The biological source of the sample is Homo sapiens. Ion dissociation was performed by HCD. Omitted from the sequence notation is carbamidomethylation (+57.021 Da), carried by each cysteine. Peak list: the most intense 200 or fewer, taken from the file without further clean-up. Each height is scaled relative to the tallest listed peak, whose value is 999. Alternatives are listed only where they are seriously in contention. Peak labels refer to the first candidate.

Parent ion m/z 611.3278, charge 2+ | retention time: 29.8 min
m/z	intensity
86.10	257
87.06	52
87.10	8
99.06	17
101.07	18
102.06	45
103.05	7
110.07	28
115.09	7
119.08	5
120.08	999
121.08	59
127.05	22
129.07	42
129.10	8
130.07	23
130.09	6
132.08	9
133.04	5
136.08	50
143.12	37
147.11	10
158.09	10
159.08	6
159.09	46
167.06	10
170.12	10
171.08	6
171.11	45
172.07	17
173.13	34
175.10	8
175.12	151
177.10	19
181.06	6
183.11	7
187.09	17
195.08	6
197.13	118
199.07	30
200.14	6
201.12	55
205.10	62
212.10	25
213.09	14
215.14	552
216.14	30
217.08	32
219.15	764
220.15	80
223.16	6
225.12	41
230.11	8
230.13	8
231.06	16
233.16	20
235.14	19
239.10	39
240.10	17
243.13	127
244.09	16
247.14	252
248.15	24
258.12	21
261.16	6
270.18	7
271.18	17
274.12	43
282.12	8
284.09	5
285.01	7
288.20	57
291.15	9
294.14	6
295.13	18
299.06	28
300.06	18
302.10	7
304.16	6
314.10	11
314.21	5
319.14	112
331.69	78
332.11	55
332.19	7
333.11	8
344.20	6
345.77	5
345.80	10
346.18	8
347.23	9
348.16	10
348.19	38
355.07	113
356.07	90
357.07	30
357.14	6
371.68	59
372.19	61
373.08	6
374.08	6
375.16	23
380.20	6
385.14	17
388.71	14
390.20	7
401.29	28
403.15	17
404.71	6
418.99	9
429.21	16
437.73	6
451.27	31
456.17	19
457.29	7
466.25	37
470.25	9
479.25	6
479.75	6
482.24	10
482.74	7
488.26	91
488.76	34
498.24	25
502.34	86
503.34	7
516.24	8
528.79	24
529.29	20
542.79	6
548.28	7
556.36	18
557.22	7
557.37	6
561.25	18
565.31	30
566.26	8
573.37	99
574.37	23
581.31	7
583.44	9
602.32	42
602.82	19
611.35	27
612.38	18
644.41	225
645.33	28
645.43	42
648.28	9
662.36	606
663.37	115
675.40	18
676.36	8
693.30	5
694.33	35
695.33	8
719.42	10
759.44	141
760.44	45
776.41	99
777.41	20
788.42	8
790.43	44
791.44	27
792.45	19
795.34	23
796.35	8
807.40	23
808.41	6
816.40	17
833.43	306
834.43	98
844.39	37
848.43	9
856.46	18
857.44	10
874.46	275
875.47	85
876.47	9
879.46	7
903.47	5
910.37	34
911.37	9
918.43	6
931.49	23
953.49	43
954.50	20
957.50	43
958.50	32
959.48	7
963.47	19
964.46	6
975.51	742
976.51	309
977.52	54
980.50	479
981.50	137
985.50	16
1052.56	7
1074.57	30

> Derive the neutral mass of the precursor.
1220.641 Da, which is the difference m/z − 1.00728 multiplied by 2.

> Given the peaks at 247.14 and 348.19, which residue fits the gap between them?
For a gap of 101.05, the match is threonine (T), with residue mass 101.05.

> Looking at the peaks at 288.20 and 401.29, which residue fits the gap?
Taking the difference yields 113.09, in agreement with leucine or isoleucine (L/I), residue mass 113.08.

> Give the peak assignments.
175.12 -> y1 +R, 288.20 -> y2 +L, 401.29 -> y3 +I, 502.34 -> y4 +T, 573.37 -> y5 +A, 644.41 -> y6 +A, 759.44 -> y7 +D, 874.46 -> y8 +N(deam), 437.73 -> y8^2+, 975.51 -> y9 +T, 488.26 -> y9^2+, 247.14 -> b2 +FV, 348.19 -> b3 +T, 158.09 -> y1-NH3, 271.18 -> y2-NH3, 856.46 -> y8-H2O, 857.44 -> y8-NH3, 957.50 -> y9-H2O, 479.25 -> y9-H2O^2+, 528.79 -> y10-H2O^2+, 219.15 -> a2, 602.32 -> p-H2O^2+, 173.13 -> VT-CO internal, 183.11 -> VT-H2O internal, 197.13 -> TI-H2O internal, 199.07 -> TN(deam)-H2O internal, 201.12 -> VT internal, 215.14 -> TI internal, 217.08 -> TN(deam) internal, 231.06 -> N(deam)D internal, 302.10 -> N(deam)DA internal, 314.10 -> TN(deam)D-H2O internal, 332.11 -> TN(deam)D internal, 403.15 -> TN(deam)DA internal, 86.10 -> L/I immonium, 120.08 -> F immonium, 87.10 -> L/I immonium isotope, 121.08 -> F immonium isotope, 216.14 -> TI internal isotope, 220.15 -> a2 isotope, 248.15 -> b2 isotope, 333.11 -> TN(deam)D internal isotope, 479.75 -> y9-H2O^2+ isotope, 488.76 -> y9^2+ isotope, 503.34 -> y4 isotope, 529.29 -> y10-H2O^2+ isotope, 602.82 -> p-H2O^2+ isotope, 760.44 -> y7 isotope, 875.47 -> y8 isotope, 876.47 -> y8 2nd isotope, 958.50 -> y9-H2O isotope, 976.51 -> y9 isotope, 977.52 -> y9 2nd isotope

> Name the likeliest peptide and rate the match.
#1 FVTN(deam)DAATILR (very strong, 99%)

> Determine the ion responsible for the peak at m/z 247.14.
The ion b2 gives the peak at m/z 247.14; it corresponds to the first 2 residues (FV), charge 1+.

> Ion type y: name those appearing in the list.
y1, y2, y3, y4, y5, y6, y7, y8 and y9.

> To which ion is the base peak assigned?
Peak m/z 120.08 -> F immonium: the immonium ion of phenylalanine.